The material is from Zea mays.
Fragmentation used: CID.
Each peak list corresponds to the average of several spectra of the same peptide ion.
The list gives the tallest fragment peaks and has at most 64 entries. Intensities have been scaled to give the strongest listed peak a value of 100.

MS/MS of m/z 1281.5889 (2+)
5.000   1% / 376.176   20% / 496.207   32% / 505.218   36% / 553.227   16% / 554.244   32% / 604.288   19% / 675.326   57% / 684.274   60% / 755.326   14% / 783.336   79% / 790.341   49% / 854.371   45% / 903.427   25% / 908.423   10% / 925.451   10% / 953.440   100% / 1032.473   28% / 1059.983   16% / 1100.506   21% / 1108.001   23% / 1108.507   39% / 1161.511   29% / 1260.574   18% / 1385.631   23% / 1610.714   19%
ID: GYQFGMVAVFDSVEELDAVEGDGK - 99%
PTMs: none
Molecular formula: C113H168N26O40S
Bonds covered: 16 of 23
Fragment ions: 376.176 y4, 496.207 b4, 505.218 y5, 553.227 b5, 604.288 y6, 675.326 y7, 684.274 b6, 783.336 b7, 790.341 y8, 854.371 b8, 903.427 y9, 925.451 a9, 953.440 b9, 1032.473 y10, 1100.506 b10, 1161.511 y11, 1260.574 y12